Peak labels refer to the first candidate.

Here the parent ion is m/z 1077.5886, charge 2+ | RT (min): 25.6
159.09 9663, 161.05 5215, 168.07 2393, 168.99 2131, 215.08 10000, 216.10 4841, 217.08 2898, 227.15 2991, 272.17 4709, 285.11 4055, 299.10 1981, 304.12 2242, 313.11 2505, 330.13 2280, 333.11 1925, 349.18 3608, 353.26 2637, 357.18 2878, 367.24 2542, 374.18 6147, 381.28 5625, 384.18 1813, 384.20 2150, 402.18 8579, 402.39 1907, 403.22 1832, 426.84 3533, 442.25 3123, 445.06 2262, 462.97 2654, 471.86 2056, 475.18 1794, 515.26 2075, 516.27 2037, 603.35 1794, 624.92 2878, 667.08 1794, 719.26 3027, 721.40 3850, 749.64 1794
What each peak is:
159.09  W immonium
216.10  b3
272.17  y2
374.18  a4
384.18  b4-H2O
384.20  y3-NH3
402.18  b4
515.26  b5
Suggested sequence: SAGWIIPIGLLFC[+58.0055]NLPEPR, 0.60
Measured neutral mass: 2153.163 Da

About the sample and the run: The sample: treatment: dexamethasone + fluoxetine. Digest: trypsin. The peptide ions were fragmented by CID.